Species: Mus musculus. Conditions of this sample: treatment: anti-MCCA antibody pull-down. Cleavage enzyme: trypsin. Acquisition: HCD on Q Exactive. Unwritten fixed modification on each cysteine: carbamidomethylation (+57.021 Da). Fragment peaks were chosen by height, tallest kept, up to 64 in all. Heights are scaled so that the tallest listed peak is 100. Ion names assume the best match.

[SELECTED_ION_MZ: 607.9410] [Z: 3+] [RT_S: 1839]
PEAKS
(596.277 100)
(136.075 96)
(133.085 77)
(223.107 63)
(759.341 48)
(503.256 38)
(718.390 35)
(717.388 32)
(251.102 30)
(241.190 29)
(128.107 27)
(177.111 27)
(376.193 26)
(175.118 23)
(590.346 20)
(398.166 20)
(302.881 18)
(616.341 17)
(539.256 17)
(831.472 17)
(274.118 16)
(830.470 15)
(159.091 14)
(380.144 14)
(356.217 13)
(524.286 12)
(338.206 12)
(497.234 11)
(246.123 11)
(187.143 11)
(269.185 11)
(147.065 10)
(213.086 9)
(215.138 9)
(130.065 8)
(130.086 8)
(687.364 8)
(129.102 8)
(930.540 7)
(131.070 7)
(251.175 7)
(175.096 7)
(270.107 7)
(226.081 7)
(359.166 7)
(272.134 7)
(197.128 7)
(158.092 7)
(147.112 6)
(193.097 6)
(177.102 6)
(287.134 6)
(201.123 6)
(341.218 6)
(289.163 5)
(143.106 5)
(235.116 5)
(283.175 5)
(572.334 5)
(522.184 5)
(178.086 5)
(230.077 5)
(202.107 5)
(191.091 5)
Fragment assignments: 175.12 y1 | 289.16 y2 | 376.19 y3 | 539.26 y4 | 596.28 y5 | 759.34 y6 | 269.19 b2 | 356.22 b3 | 158.09 y1-NH3 | 272.13 y2-NH3 | 359.17 y3-NH3 | 251.18 b2-H2O | 338.21 b3-H2O | 524.29 b4-H2O | 128.11 a1 | 241.19 a2 | 201.12 int. IS | 223.11 int. YS-CO | 230.08 int. DN | 246.12 int. SW-CO | 251.10 int. YS | 274.12 int. SW | 522.18 int. YDNE | 136.08 imm(Y) | 159.09 imm(W)
Best match: [Acetyl]-LISWYDNEYGYSNR
Reliability: high, 85%
Mods: acetylation on the N-terminus
Chemical formula: C83H112N20O27
Error: +0.3 ppm
Share of listed intensity explained: 53%
Bond coverage: 8 of 13
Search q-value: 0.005
Observed mass: 1820.801 Da